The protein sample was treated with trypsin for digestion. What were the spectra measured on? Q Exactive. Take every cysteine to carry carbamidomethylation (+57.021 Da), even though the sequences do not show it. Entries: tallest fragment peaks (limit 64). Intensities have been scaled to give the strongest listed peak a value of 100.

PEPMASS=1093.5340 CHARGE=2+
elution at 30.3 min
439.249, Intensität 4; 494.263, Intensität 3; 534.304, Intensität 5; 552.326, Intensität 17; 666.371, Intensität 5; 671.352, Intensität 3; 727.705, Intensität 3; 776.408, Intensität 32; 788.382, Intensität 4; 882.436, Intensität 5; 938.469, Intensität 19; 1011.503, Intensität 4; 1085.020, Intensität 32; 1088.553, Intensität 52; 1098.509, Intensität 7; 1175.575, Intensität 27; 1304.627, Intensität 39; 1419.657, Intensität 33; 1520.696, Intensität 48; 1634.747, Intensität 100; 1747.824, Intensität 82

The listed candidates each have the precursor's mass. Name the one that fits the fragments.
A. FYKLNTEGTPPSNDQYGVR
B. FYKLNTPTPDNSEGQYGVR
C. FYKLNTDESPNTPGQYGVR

C
Matched b and y ions stand at 8 for A, 8 for B and 14 for C.

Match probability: 0.99
Interpreted peaks: {"y4": 494.263, "y7": 776.408, "y10": 1088.553, "y11": 1175.575, "y12": 1304.627, "y13": 1419.657, "y14": 1520.696, "y15": 1634.747, "y16": 1747.824, "y17^2": 938.469, "b4": 552.326, "b5": 666.371, "b7": 882.436, "b9": 1098.509, "b4-18": 534.304, "prec-17^2": 1085.020}